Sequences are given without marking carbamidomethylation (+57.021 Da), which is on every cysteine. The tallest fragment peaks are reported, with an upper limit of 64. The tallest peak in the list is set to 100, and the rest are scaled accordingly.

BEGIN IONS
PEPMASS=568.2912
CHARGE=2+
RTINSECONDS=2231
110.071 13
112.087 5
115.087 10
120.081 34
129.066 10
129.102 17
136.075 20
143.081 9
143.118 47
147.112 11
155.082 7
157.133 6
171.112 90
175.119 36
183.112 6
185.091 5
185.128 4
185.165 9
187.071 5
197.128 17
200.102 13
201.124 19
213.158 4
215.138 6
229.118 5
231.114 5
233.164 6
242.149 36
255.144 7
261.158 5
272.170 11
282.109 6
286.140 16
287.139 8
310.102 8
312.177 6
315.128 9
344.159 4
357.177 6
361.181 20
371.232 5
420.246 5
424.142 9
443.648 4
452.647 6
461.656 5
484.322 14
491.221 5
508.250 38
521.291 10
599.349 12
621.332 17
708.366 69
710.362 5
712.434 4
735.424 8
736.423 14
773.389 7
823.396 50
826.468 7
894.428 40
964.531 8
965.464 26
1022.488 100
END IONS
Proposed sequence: IGAADSLFGER
P(correct): 99%
Modified residues: none
Elemental formula: C49H78N14O17
Calculated mass: 1134.5669 Da
Matched intensity: 69%
Neutral mass: 1134.568 Da
Peak labels:
imm R-NH3	112.09
internal AA-CO	115.09
imm F	120.08
internal GA	129.07
internal AA	143.08
a2	143.12
b2	171.11
y1	175.12
internal SL-H2O	183.11
internal AD	187.07
internal GAA	200.10
internal SL	201.12
internal LF-CO	233.16
b3	242.15
internal LF	261.16
internal GAAD	315.13
y3-NH3	344.16
y3	361.18
y4-NH3	491.22
y4	508.25
y5	621.33
y6	708.37
y7	823.40
y8	894.43
y9	965.46
y10	1022.49

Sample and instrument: Proteolysis: trypsin. For these measurements the instrument was Q Exactive and fragmentation was done by HCD.